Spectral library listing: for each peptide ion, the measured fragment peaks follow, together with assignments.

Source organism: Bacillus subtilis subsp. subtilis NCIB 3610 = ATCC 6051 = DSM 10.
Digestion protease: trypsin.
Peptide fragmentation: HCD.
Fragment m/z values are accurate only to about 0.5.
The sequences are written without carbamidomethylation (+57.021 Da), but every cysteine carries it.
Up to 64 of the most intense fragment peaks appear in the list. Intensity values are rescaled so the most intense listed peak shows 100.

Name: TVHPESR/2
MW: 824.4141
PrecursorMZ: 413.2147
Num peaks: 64
201.13 3 b2
213.05 2
220.03 1
227.06 2
231.14 2
235.11 3
237.08 4
240.19 1
241.21 2
244.80 8
250.13 2
255.16 4
257.18 3
258.15 4
259.11 2
262.09 22 y2
263.09 1
265.28 5
267.14 1
272.12 6
275.11 2
276.21 8
284.02 1
285.10 3
292.18 2
294.18 3
302.19 1
304.15 9 y5-H2O++
304.83 2
313.27 75 y5++
320.18 7 b3-H2O
331.16 1
338.15 25 b3
339.07 4
346.21 2
362.72 3
367.39 1
368.18 1
369.22 3
373.46 2
374.28 1
385.19 2
386.19 5
387.08 4
391.18 4 y3
395.13 3
396.12 1
404.22 4
404.92 4
470.12 2 y4-H2O
471.14 4 y4-NH3
483.22 1
488.17 100 y4
489.17 14 y4 isotope
526.18 1
550.12 1
554.19 9
555.11 2
566.22 1
567.22 4
607.15 2
625.25 27 y5
626.27 5 y5 isotope
669.20 1
Confidence in the match: 99%

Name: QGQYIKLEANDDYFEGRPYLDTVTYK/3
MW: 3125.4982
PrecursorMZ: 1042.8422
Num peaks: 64
237.13 9
242.19 7
243.09 8
290.09 11
292.13 14 y2-H2O
296.16 10
297.20 54
298.25 12
310.16 43 y2
314.22 32 b3
318.10 18
319.17 11
401.10 12
402.10 11
403.03 7
411.15 32 y3
412.29 9 y3 isotope
419.16 8
420.12 7
429.24 7
431.19 7
432.15 18
447.15 21
448.12 19
449.24 11
459.04 9
460.10 29 b4-NH3
461.94 9
477.12 14 b4
488.30 8
490.21 11
491.06 8
518.13 27
519.08 26
520.19 24
521.27 8
544.20 7
545.19 10
573.08 12
575.21 15
576.23 9
590.24 9 b5
611.24 21 y5
612.17 10 y5 isotope
616.84 9
650.39 8
677.57 10
761.25 8
762.24 8
814.49 9
832.27 10
833.35 17
834.21 17
876.53 10 y14++
932.27 9
933.28 7
934.05 8 y15++
936.87 100 b16++
1031.64 11 b9
1036.89 7 p-H2O+++
1037.62 62
1084.56 9
1100.44 9
1148.89 20
Confidence in the match: 99%

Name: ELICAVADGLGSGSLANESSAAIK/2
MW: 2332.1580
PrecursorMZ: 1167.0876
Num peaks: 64
215.21 21 a2
232.03 44
243.10 44 b2
243.90 21
254.13 28
260.22 40 y2
274.18 28
303.15 19
311.24 27
331.14 100 y3
338.09 23 b3-H2O
345.00 34
356.03 30 b3
361.14 26
383.23 21
387.18 19
402.14 36 y4
403.00 18
415.18 17
442.37 20
444.17 23
445.18 22
446.07 18
456.05 20
457.25 24
458.11 20
460.19 18
474.10 67
478.20 35
488.87 24
498.10 29 b4-H2O
514.99 22
515.99 21
517.06 23
542.28 25
553.29 19
554.16 17
559.17 21 a5 or y6-NH3
569.13 27 b5-H2O
573.07 31
574.01 19
576.23 59 y6
587.10 80 b5
613.16 17
620.15 25
641.29 24
644.18 21
656.23 19
659.00 20
668.31 36 b6-H2O
686.21 39 b6
687.19 16 b6 isotope
705.34 48 y7
733.26 19
819.18 38 y8
820.36 18 y8 isotope
862.66 18
890.34 26 y9
929.64 28
942.99 25
1055.42 17
1090.48 17 y11
1147.37 28 y12
1149.08 35
Confidence in the match: 99%

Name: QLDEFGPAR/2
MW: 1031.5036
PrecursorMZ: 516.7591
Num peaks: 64
201.01 6
214.13 24 a2
215.14 13
216.06 4
217.08 6
218.15 6
224.10 11 b2-H2O
225.09 16 b2-NH3
226.11 5
229.20 7
233.10 6
241.19 4
242.09 7 b2
245.16 29
246.15 8
259.17 5
262.13 10
271.19 5
272.18 5
288.08 4
298.09 5
316.17 5
317.24 6
326.19 7 y3-NH3
339.18 10 b3-H2O
340.18 17 b3-NH3
343.19 17 y3
344.12 5
383.08 9 y4-NH3
400.21 67 y4
401.26 15 y4 isotope
431.23 5
448.15 7
449.11 5
450.98 5
468.22 5 b4-H2O
469.13 9 b4-NH3
489.26 7
490.20 7
498.99 16
500.21 11
507.84 100 p-H2O++
530.15 5 y5-NH3
541.21 8
547.19 50 y5
548.17 13 y5 isotope
561.27 10
602.21 4
603.18 5
604.30 8
654.29 5
658.22 9 y6-H2O
676.22 19 y6
677.37 6 y6 isotope
717.22 6
724.34 6
725.28 10
747.18 4
791.30 61 y7
792.34 10 y7 isotope
801.40 9
837.28 10
862.30 8
904.32 9 y8
Confidence in the match: 99%

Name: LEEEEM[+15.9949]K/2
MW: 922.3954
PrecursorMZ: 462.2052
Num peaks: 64
204.17 8
215.16 100 a2
216.09 13
218.19 10
229.08 9
230.11 15
241.07 14
243.13 50 b2
243.96 17
248.25 20
256.21 10
258.08 14
259.06 10
262.17 11
276.17 13
277.06 7
291.23 14
292.13 20
294.10 28 y2
298.17 13
316.20 11
323.28 9
333.06 8
346.24 8
355.40 8
358.93 9
370.13 7
372.17 12 b3
373.18 33
374.93 8
387.28 9
388.19 8
398.95 8
402.37 8
405.35 10
416.21 9
418.18 25
423.17 9 y3
426.18 12
428.21 9
430.10 10
439.10 9
444.16 36
445.11 35
453.45 32 p-H2O++
486.15 9
534.14 11
535.24 8
552.17 14 y4
568.27 8
599.24 18
617.17 45
618.40 10
663.20 24
681.25 71 y5
682.33 18 y5 isotope
696.20 23
728.28 13
746.21 20
747.09 10
792.07 12
795.42 23
810.22 57 y6
811.19 21 y6 isotope
Confidence in the match: 99%